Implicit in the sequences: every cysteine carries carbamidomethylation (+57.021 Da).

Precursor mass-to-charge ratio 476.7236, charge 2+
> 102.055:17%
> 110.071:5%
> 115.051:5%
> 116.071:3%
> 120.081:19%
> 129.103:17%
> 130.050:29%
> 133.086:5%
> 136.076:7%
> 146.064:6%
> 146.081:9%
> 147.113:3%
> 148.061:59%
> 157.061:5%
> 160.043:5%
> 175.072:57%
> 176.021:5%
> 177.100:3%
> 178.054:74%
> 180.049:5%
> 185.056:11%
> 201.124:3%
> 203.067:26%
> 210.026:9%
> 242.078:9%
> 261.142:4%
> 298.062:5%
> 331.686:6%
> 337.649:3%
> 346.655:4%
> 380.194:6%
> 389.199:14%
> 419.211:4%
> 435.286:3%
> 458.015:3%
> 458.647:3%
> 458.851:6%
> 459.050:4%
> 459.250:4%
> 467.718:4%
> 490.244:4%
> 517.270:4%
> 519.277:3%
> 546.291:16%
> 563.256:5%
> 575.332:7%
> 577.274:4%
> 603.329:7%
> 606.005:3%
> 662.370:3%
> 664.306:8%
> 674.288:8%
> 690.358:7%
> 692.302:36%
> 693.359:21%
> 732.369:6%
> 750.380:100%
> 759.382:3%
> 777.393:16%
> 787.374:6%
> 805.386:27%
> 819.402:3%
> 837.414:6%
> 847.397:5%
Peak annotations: {"148.06": "y1", "261.14": "y2", "546.29": "y4", "693.36": "y5", "750.38": "y6", "837.41": "y7", "419.21": "y7++", "203.07": "b2", "563.26": "b5", "692.30": "b6", "346.66": "b6++", "805.39": "b7", "130.05": "y1-H2O", "732.37": "y6-H2O", "819.40": "y7-H2O", "185.06": "b2-H2O", "242.08": "b3-H2O", "674.29": "b6-H2O", "337.65": "b6-H2O++", "787.37": "b7-H2O", "175.07": "a2", "664.31": "a6", "777.39": "a7", "467.72": "p-H2O++", "490.24": "int(GFRE)", "102.06": "imm(E)", "120.08": "imm(F)"}
Shortlist: {"DSGFREIE": 0.99}
PTMs: none; Elemental formula: C40H61N11O16; Calculated monoisotopic mass: 951.4298 Da; Precursor mass error: +3.0 ppm; Share of listed intensity explained: 65%; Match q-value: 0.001; Protein: Polymeric immunoglobulin receptor (PIGR, P01833); Residues: 588-595; Precursor neutral mass: 951.433 Da; Order taken from the database: none

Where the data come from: The analysed material came from Homo sapiens. Experimental condition: genotype: wild type. These are peptides measured without any protease digest. Run on Orbitrap Exploris 480.